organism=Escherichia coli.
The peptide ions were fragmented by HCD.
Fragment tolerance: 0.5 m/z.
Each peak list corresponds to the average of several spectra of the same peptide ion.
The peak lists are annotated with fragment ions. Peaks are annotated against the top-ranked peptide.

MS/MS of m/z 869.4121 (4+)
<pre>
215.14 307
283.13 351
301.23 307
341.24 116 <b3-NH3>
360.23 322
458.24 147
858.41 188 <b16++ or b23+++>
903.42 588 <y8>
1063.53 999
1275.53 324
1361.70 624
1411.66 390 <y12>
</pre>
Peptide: MILTDGKPEIDDDTGLVSYHDQQGNAMQINR
Probability: 60%
Alternative assignments: something else (40%)